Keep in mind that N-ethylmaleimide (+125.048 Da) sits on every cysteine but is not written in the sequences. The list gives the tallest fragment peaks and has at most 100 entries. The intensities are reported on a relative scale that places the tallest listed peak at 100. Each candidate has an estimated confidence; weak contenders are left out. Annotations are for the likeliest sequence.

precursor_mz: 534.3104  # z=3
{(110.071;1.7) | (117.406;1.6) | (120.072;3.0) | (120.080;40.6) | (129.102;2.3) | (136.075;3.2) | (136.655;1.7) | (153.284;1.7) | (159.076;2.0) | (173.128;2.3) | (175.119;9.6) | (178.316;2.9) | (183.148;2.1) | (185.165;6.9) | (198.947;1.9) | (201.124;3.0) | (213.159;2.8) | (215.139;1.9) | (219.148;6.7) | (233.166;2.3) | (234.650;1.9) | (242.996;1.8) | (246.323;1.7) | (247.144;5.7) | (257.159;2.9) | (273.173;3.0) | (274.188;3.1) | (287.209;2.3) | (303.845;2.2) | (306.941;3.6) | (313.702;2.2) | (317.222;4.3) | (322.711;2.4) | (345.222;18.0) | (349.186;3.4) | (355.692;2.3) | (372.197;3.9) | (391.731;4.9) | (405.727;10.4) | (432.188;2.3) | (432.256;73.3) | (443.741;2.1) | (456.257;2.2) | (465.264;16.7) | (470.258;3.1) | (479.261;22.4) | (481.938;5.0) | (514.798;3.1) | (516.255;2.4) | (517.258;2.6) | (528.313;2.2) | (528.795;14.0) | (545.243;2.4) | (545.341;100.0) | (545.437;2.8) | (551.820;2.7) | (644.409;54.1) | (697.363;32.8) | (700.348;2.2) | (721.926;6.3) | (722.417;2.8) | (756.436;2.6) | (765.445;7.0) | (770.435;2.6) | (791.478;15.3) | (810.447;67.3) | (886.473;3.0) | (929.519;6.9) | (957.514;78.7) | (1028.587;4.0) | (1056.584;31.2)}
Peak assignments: 175.119: y1 +R, 274.188: y2 +V, 345.222: y3 +A, 432.256: y4 +S, 545.341: y5 +L, 273.173: y5^2, 644.409: y6 +V, 322.711: y6^2, 791.478: y7 +F, 721.926: y13^2, 765.445: y14^2 +S, 159.076: b2 +AS, 372.197: b4 +GR, 697.363: b7 +PLD, 349.186: b7^2, 810.447: b8 +L, 405.727: b8^2, 957.514: b9 +F, 479.261: b9^2, 1056.584: b10 +V, 528.795: b10^2, 257.159: y2-17, 313.702: y6-18^2, 756.436: y14-18^2, 470.258: b9-18^2, 929.519: a9, 1028.587: a10, 173.128: internal-LS-28, 185.165: internal-VL-28, 201.124: internal-LS, 213.159: internal-VL, 219.148: internal-FV-28, 247.144: internal-FV, 120.080: imm F
Potential peptides:
#1 ASGRPLDLFVLSAVR | firm, 99%
Mods: none
Error: -0.2 ppm
Precursor neutral mass: 1599.909 Da
Order not shown by the fragments: G3-R4, P5-D7

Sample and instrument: The study covers Yarrowia lipolytica and Rhodotorula toruloides. Sample details: strain: IFO0880; material: cells; method: label-free data-dependent acquisition, Orbitrap Fusion Lumos. The peptides come from proteins digested with trypsin. The fragmentation method was HCD.